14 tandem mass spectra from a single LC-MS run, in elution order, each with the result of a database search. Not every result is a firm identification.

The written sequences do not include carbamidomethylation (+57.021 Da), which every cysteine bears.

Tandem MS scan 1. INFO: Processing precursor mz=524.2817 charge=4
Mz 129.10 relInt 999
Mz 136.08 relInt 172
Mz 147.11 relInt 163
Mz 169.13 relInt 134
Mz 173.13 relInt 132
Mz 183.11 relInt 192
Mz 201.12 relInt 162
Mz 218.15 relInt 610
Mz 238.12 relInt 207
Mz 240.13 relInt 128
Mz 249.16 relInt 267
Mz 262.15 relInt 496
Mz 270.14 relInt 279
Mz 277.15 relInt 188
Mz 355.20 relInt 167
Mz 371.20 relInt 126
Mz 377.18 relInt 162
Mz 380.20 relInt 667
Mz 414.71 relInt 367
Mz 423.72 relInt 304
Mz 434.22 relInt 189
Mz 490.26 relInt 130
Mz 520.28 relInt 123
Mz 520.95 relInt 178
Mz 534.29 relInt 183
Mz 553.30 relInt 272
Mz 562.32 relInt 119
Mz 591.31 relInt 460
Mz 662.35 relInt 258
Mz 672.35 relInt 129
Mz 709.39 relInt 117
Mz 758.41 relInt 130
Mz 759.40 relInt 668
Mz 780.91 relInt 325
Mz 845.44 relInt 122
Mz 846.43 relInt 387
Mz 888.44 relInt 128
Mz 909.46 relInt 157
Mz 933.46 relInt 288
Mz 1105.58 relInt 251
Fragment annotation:
147.11	y1 +K
218.15	y2 +A
434.22	y4 +TD
562.32	y5 +K
709.39	y6 +F
355.20	y6^2
909.46	y8 +AE
1105.58	y10 +PV
553.30	y10^2
780.91	y14^2
520.95	y14^3
845.44	y15^2 +E
534.29	b4
129.10	y1-H2O
201.12	y2-NH3
136.08	immonium Y
Top hit: KYLEPTEKPVAEFKTDAK [99%]
Error: -3.2 ppm
Bonds covered: 9 of 17

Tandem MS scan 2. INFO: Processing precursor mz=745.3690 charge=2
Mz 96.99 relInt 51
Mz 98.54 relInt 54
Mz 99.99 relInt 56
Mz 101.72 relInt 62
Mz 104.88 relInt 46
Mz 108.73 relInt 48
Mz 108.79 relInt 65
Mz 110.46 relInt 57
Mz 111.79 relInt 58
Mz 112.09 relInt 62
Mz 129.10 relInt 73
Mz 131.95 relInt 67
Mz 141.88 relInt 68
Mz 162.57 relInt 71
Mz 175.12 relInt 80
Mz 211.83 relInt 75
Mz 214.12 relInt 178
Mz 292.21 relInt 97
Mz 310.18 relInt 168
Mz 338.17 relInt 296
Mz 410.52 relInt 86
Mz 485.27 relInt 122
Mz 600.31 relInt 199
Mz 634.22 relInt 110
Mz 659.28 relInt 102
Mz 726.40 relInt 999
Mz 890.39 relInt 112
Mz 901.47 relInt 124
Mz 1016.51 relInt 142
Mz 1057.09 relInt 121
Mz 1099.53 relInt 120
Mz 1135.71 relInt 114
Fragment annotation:
175.12	y1 +R
600.31	y5
901.47	y8 +VTT
1016.51	y9 +D
214.12	b3 +GGV
112.09	immonium R-NH3
Top hit: GGVIM[Oxidation]DVTTPEQAR [90%]
Error: -0.5 ppm
Bonds covered: 5 of 13
Protein match: Pyridoxal 5'-phosphate synthase subunit PdxS (pdxS, A0A0S3UJQ7)
Location: 18-31

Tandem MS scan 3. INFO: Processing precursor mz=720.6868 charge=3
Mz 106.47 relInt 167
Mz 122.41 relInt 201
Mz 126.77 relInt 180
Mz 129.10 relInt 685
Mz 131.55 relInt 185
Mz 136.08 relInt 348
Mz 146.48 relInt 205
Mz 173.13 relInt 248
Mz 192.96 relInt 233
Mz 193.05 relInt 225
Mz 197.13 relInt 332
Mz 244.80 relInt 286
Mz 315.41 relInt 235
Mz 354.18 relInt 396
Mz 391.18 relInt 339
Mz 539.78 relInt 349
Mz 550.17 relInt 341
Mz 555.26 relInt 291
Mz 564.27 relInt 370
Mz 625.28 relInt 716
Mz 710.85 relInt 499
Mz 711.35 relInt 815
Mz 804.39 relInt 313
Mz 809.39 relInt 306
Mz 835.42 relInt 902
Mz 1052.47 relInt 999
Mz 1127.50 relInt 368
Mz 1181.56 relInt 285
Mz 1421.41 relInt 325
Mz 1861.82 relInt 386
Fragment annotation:
391.18	y3 +DEK
625.28	y5 +AY
835.42	y7 +PI
1052.47	y9 +GC
809.39	b7
129.10	y1-H2O
136.08	immonium Y
Top hit: HKVPTDMVSIGCPIAYDEK [90%]
Error: -0.3 ppm
Bonds covered: 5 of 18

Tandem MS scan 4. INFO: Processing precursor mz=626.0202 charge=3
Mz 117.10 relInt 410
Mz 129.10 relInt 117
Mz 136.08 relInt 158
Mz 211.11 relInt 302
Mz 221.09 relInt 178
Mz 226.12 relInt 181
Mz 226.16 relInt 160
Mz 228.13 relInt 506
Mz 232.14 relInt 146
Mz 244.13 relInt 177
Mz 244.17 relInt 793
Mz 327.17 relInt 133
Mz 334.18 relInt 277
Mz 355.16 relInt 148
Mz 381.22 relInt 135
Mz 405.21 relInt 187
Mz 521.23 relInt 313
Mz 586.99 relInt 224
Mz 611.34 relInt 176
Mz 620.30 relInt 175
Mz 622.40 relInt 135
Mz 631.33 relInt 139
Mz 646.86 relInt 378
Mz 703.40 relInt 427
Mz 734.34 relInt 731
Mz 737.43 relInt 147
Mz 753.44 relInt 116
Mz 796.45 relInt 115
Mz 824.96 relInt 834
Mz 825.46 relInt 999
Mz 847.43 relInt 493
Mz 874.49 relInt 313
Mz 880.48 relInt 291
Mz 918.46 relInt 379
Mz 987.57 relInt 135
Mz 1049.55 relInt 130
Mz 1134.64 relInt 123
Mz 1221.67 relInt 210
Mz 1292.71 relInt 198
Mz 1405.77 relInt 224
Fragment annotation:
244.17	y2 +PK
381.22	y3 +H
622.40	y5 +KL
737.43	y6 +D
874.49	y7 +H
987.57	y8 +I
1134.64	y9 +F
1221.67	y10 +S
611.34	y10^2
1292.71	y11 +A
646.86	y11^2
703.40	y12^2 +L
796.45	y14^2 +SV
824.96	y15^2 +G
228.13	b2 +VQ
129.10	y1-H2O
226.16	y2-H2O
880.48	y16-NH3^2
211.11	b2-NH3
355.16	b4-NH3
244.13	DK internal
825.46	y15^2 isotope
Top hit: VQGSVLASFIHDKLHPK [99%]
Error: +1.1 ppm
Bonds covered: 12 of 16
Probable co-eluting peptide: YGLAINVSSDGR, 2+, precursor 626.32. Ions: b2 221.09, y2 232.14, b3 334.18, b4 405.21, y5 521.23, y6 620.30, y7 734.34, y8 847.43, y9 918.46

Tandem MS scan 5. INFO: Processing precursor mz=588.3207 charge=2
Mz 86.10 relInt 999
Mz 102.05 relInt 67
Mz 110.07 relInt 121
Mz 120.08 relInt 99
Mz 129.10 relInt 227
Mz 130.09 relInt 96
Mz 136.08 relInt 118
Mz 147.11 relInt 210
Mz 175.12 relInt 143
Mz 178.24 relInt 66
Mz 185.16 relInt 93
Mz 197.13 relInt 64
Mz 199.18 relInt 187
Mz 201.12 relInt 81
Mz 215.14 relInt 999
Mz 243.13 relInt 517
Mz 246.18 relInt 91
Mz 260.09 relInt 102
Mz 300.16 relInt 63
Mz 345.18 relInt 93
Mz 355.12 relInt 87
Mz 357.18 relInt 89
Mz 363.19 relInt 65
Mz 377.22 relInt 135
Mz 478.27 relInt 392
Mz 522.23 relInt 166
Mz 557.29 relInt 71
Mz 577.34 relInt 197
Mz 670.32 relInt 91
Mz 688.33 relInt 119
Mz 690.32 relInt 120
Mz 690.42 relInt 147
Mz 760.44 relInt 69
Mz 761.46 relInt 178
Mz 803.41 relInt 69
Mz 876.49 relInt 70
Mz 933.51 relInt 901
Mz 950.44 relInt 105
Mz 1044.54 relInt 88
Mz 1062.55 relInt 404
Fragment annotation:
147.11	y1 +K
246.18	y2 +V
377.22	y3 +M
478.27	y4 +T
577.34	y5 +V
690.42	y6 +L
761.46	y7 +A
876.49	y8 +D
933.51	y9 +G
1062.55	y10 +E
243.13	b2 +IE
300.16	b3 +G
129.10	y1-H2O
130.09	y1-NH3
1044.54	y10-H2O
215.14	a2
201.12	VT internal
357.18	GDAL internal
86.10	immonium L/I
102.05	immonium E
Top hit: IEGDALVTMVK [99%]
Error: +0.1 ppm
Bonds covered: 10 of 10

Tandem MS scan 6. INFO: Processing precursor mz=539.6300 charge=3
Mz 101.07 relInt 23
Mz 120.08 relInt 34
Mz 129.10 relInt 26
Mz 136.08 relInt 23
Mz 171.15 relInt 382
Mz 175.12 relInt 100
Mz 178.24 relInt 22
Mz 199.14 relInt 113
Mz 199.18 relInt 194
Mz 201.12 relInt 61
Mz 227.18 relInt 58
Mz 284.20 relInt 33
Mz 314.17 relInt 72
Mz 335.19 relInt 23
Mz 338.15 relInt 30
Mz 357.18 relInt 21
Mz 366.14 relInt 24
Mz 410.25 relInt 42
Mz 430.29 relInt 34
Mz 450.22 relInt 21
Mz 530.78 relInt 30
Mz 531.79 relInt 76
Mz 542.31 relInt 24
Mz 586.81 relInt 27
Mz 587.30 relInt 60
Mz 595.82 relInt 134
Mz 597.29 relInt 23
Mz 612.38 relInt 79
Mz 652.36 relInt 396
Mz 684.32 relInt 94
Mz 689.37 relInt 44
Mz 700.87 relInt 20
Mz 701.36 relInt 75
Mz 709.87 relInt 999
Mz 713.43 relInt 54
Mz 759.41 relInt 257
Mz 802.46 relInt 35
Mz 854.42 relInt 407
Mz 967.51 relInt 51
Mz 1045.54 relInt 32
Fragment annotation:
175.12	y1 +R
430.29	y3 +VR
410.25	y6^2 +LFE
531.79	y8^2 +NE
595.82	y9^2 +Q
652.36	y10^2 +L
709.87	y11^2 +D
759.41	y12^2 +V
199.14	b2 +VV
314.17	b3 +D
542.31	y4-NH3
689.37	y5-NH3
802.46	y6-NH3
1045.54	y8-NH3
586.81	y9-H2O^2
587.30	y9-NH3^2
700.87	y11-H2O^2
701.36	y11-NH3^2
171.15	a2
357.18	DLQ internal
101.07	immonium Q
120.08	immonium F
Top hit: VVDLQNELFEVRR [99%]
Error: -0.0 ppm
Bonds covered: 8 of 12
Protein match: Pantothenate synthetase (panC, A0A2D3N9B2)
Location: 7-19

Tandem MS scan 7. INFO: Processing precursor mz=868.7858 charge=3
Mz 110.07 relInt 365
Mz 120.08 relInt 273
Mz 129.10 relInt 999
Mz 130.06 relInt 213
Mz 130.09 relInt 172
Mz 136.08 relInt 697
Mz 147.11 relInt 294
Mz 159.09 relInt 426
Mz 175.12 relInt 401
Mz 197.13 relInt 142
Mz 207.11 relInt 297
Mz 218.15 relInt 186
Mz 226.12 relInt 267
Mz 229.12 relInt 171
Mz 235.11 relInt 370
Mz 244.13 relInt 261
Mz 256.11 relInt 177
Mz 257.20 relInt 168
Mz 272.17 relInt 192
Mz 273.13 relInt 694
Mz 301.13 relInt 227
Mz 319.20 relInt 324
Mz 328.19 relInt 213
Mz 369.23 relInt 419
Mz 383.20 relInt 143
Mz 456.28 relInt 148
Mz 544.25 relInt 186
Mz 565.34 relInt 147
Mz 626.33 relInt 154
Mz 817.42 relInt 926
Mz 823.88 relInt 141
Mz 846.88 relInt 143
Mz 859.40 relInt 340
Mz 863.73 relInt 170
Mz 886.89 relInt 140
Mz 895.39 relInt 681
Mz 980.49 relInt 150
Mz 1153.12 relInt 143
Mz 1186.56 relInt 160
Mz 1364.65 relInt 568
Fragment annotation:
147.11	y1 +K
218.15	y2 +A
319.20	y3 +T
565.34	y5 +FV
980.49	y8 +NWD
1364.65	y12
301.13	b2 +NW
544.25	b4 +KD
129.10	y1-H2O
130.09	y1-NH3
273.13	a2
328.19	DLV internal
456.28	KDLV internal
120.08	immonium F
159.09	immonium W
Top hit: NWKDLVIDKKPTGENWDFVTAK [90%]
Error: -1.1 ppm
Bonds covered: 8 of 21

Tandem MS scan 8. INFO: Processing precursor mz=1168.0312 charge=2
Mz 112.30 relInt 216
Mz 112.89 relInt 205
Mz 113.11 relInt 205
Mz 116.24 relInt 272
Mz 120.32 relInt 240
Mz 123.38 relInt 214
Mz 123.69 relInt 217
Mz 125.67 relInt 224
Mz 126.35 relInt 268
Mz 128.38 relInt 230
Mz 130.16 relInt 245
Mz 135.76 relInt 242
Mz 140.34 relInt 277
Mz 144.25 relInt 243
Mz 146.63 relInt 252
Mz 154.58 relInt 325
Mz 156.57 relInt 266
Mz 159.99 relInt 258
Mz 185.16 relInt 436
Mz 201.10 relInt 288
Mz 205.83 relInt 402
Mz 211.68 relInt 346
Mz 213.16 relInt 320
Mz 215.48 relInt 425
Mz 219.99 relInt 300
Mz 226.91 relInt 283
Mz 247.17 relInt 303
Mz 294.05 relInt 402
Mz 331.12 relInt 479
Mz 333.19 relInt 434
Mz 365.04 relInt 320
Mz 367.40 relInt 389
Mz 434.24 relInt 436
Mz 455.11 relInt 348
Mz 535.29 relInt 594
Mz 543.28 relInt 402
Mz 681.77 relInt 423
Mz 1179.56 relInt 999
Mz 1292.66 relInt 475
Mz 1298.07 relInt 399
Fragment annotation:
333.19	y3 +GTR
434.24	y4 +T
535.29	y5 +T
Top hit: ADFEKGAELEEGTYM[Oxidation]LTTGTR [60%]

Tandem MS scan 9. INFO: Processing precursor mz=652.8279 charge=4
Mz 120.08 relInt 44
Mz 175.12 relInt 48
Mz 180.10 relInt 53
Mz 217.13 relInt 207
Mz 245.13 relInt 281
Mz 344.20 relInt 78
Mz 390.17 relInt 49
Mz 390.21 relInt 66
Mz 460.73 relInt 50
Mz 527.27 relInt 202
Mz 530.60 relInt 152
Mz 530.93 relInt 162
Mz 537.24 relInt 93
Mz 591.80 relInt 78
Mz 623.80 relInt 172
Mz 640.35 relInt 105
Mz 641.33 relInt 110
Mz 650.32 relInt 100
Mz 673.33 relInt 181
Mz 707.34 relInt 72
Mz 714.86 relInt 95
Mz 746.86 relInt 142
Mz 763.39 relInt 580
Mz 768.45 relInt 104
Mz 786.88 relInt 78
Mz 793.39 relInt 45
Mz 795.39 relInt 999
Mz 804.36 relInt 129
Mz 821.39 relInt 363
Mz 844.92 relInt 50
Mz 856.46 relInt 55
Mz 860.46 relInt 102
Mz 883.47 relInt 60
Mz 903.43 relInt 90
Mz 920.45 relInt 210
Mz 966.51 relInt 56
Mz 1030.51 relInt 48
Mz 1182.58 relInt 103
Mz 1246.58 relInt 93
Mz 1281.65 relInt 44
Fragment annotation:
175.12	y1 +R
390.21	y3 +NT
527.27	y4 +H
640.35	y5 +I
768.45	y6 +K
883.47	y7 +D
1030.51	y8 +M[Oxidation]
1246.58	y10 +SE
623.80	y10^2
673.33	y11^2 +V
746.86	y12^2 +F
795.39	y13^2 +P
530.60	y13^3
844.92	y14^2 +V
390.17	b3 +LM[Oxidation]E
537.24	b4 +F
650.32	b5 +L
707.34	b6 +G
821.39	b7 +N
920.45	b8 +V
966.51	y8-CH4SO
1182.58	y10-CH4SO
591.80	y10-CH4SO^2
1281.65	y11-CH4SO
641.33	y11-CH4SO^2
714.86	y12-CH4SO^2
763.39	y13-CH4SO^2
786.88	y13-NH3^2
804.36	b7-NH3
856.46	b8-CH4SO
903.43	b8-NH3
793.39	a7
217.13	PF-CO internal
245.13	PF internal
344.20	VPF internal
120.08	immonium F
530.93	y13^3 isotope
Top hit: LM[Oxidation]EFLGNVVPFVSEM[Oxidation]DKIHNTR [99%]
Error: -0.0 ppm
Bonds covered: 17 of 21

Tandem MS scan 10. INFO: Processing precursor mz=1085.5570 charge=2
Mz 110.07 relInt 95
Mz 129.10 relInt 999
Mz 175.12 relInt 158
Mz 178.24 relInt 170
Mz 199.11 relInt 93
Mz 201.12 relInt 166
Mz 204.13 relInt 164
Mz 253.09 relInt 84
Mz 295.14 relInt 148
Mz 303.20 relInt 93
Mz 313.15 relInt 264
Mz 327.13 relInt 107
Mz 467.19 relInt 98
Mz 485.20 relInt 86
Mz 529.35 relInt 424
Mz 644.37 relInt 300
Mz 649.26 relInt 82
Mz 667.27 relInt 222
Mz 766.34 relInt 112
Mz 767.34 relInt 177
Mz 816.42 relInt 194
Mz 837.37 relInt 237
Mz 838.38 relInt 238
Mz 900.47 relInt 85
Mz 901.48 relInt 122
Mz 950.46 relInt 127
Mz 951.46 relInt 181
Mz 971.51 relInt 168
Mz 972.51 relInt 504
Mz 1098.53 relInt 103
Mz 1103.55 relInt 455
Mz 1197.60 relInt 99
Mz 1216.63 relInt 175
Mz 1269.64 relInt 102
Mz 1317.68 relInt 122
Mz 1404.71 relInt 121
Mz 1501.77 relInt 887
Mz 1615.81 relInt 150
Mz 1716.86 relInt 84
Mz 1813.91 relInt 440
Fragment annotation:
175.12	y1 +R
529.35	y5
644.37	y6 +D
816.42	y8 +GD
972.51	y10 +GV
1103.55	y11 +M
1216.63	y12 +I
1317.68	y13 +T
1404.71	y14 +S
1501.77	y15 +P
1615.81	y16 +N
1716.86	y17 +T
1813.91	y18 +P
971.51	y19^2 +K
201.12	a2
199.11	PT internal
295.14	PTN-H2O internal
313.15	PTN internal
Top hit: DIKPTNPSTIMGVGDDAAVLR [99%]
Error: -4.8 ppm
Bonds covered: 14 of 20
Protein match: Thiamine-monophosphate kinase (thiL, A0A2M8MAN1)
Location: 18-38

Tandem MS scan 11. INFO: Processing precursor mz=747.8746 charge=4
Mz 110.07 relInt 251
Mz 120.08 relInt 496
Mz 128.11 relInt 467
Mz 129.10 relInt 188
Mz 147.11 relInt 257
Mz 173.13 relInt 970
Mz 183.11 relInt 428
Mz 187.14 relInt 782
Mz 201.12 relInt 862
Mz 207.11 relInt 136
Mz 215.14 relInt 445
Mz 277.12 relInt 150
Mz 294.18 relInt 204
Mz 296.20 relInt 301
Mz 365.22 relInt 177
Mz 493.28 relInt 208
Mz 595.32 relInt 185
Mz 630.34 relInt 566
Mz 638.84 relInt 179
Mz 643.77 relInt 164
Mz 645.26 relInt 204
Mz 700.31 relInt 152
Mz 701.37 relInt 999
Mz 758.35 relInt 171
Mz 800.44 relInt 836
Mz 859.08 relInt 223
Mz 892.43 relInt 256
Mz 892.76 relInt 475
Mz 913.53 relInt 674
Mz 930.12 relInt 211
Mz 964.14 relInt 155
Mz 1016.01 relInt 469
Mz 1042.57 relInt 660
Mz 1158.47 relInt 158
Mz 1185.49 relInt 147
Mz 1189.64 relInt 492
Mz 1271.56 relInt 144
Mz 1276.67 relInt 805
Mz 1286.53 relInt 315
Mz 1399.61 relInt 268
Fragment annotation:
147.11	y1 +K
294.18	y2 +F
365.22	y3 +A
183.11	y3^2
493.28	y4 +Q
630.34	y5 +H
701.37	y6 +A
800.44	y7 +V
913.53	y8 +L
1042.57	y9 +E
1189.64	y10 +F
595.32	y10^2
1276.67	y11 +S
638.84	y11^2
1016.01	y18^2
892.43	y24^3
930.12	y25^3 +L
201.12	b2 +VT
129.10	y1-H2O
296.20	b3-H2O
173.13	a2
187.14	TL-CO internal
215.14	TL internal
277.12	FE internal
110.07	immonium H
120.08	immonium F
892.76	y24^3 isotope
Top hit: VTLTDGSFHPVDSDQLSFELVAHQAFK [99%]
Error: +0.9 ppm
Bonds covered: 14 of 26
Protein match: Elongation factor G (fusA, A0A0S3UJJ2)
Location: 570-596

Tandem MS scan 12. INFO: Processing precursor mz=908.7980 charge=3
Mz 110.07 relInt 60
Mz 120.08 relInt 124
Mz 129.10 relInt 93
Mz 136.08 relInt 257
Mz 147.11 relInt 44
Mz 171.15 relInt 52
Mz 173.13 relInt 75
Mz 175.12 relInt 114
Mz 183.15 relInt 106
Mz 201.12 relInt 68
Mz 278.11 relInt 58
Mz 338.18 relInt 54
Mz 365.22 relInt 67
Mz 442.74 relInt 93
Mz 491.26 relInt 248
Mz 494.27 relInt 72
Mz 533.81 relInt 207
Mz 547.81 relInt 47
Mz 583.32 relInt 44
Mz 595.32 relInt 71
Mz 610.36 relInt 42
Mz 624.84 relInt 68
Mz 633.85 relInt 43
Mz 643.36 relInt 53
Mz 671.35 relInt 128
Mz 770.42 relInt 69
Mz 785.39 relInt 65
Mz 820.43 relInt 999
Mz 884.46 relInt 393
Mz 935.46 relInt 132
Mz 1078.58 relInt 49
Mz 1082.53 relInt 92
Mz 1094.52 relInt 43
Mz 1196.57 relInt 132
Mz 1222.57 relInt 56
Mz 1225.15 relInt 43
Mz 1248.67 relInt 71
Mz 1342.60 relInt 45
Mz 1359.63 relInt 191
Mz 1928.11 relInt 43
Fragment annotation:
175.12	y1 +R
338.18	y2 +Y
494.27	y4 +GV
595.32	y5 +T
820.43	y7 +PQ
935.46	y8 +D
1082.53	y9 +F
1196.57	y10 +N
1359.63	y11 +Y
770.42	b7
884.46	b8 +N
442.74	b8^2
491.26	b9^2 +P
547.81	b10^2 +I
583.32	b11^2 +A
633.85	b12^2 +T
1342.60	y11-NH3
1248.67	b12-H2O
624.84	b12-H2O^2
129.10	a2
173.13	TV-CO internal
201.12	TV internal
278.11	YN internal
110.07	immonium H
120.08	immonium F
136.08	immonium Y
Top hit: VGYTHVINPIATVYNFDPQTGVYR [98%]
Error: +0.5 ppm
Bonds covered: 15 of 23

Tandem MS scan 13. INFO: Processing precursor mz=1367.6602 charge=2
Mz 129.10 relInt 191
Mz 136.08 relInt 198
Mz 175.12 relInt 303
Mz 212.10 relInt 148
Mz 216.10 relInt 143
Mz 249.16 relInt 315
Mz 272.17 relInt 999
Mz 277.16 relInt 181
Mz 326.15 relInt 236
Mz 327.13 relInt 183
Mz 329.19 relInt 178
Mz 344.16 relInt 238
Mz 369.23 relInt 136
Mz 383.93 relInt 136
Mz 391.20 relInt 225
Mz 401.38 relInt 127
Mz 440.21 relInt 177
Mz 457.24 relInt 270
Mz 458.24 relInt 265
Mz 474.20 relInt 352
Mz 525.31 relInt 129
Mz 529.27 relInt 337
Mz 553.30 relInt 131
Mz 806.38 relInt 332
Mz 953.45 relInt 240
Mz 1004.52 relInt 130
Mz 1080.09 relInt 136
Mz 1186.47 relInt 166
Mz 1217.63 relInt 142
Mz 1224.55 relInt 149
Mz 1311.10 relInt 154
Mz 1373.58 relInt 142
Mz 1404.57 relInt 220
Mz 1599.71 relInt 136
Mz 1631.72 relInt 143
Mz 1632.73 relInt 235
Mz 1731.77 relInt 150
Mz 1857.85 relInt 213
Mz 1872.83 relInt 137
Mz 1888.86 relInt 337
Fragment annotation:
175.12	y1 +R
272.17	y2 +P
458.24	y4 +GE
1631.72	y14
1888.86	y17 +GTV
277.16	b2 +YI
391.20	b3 +N
1217.63	b11
249.16	a2
326.15	NTQ-H2O internal
344.16	NTQ internal
457.24	INTQ internal
136.08	immonium Y
1632.73	y14 isotope
Top hit: YINTQLLGTVNFSNWFGGYTGEPR [90%]
Error: -4.7 ppm
Bonds covered: 8 of 23

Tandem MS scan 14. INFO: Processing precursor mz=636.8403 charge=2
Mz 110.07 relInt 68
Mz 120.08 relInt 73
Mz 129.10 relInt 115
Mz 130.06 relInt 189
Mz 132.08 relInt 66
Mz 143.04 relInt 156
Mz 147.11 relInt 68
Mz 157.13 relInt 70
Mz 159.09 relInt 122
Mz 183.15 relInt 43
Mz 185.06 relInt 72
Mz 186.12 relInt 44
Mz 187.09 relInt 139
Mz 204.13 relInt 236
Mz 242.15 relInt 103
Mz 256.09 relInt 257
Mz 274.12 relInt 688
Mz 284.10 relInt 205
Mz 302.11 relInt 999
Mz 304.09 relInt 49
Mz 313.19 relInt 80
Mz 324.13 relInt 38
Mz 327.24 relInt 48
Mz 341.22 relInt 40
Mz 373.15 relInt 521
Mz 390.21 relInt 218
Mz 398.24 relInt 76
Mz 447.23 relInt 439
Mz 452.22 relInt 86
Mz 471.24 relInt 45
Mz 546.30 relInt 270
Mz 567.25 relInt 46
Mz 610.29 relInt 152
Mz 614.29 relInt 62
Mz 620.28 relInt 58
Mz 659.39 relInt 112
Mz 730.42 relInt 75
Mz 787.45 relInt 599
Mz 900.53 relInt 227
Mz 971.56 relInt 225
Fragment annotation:
147.11	y1 +K
204.13	y2 +G
390.21	y3 +W
447.23	y4 +G
546.30	y5 +V
659.39	y6 +I
730.42	y7 +A
787.45	y8 +G
900.53	y9 +I
971.56	y10 +A
302.11	b2 +DW
373.15	b3 +A
614.29	b6 +IGA
129.10	y1-H2O
186.12	y2-H2O
284.10	b2-H2O
274.12	a2
242.15	AIG internal
313.19	AIGA internal
341.22	GAIV internal
159.09	immonium W
Top hit: DWAIGAIVGWGK [99%]
Error: -0.2 ppm
Bonds covered: 10 of 11

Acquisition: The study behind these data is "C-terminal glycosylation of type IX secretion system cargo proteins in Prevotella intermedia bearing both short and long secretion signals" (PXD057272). The sample comes from Prevotella intermedia ATCC 25611 = DSM 20706. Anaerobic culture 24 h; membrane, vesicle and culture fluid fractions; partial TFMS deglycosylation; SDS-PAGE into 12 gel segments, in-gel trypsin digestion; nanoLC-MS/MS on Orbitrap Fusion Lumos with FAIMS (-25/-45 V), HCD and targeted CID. Sample details: strain: ATCC 25611; medium: brain-heart infusion and tryptic soy broth with hemin, vitamin K and cysteine; time: 24 h growth. Protease used: trypsin. MS instrument: Orbitrap Fusion Lumos.